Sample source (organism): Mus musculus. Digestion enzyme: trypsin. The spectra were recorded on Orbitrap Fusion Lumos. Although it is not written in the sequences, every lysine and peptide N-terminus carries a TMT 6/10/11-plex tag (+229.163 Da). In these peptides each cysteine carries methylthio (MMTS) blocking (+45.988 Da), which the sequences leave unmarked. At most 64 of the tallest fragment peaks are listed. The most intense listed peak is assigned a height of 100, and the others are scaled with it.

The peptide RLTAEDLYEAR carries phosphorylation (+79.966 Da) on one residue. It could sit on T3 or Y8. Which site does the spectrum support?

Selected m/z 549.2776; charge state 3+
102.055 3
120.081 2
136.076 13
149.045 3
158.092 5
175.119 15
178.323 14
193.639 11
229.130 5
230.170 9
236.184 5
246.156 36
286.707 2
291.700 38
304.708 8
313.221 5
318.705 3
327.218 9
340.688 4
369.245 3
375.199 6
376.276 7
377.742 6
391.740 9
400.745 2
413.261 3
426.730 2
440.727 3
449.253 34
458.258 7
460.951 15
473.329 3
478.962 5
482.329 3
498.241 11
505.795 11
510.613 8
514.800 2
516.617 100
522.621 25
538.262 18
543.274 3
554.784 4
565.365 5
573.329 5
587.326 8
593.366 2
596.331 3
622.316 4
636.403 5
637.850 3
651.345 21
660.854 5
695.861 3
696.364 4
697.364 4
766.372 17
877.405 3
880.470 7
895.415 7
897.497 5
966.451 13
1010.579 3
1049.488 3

The site is T3: RLT[Phospho]AEDLYEAR. Supporting ion data: y4 at 538.262, y5 at 651.345 and y6 at 766.372. Fit: T3, not Y8.

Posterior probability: 99%
Marked peaks:
p-H3PO4^3+	516.617
b3-H3PO4^2+	291.700
y2	246.156
b6-H3PO4^2+	449.253
y5	651.345
y4	538.262
y6	766.372
y1	175.119
y8	966.451
Y immonium	136.076
b6^2+	498.241
b7-H3PO4^2+	505.795
b1^2+	193.639
b4-H3PO4^2+	327.218
b5-H3PO4^2+	391.740
intact tag	230.170
b8-H3PO4^2+	587.326
y7	895.415
y3	375.199
y2-NH3	229.130
y1-NH3	158.092
b6-H3PO4	897.497
b7^2+	554.784
b3^2+	340.688
E immonium	102.055
y9-H3PO4	1049.488
y7-H2O	877.405
b7-H3PO4	1010.579
b2-NH3	482.329
b5^2+	440.727
p-H2O^3+	543.274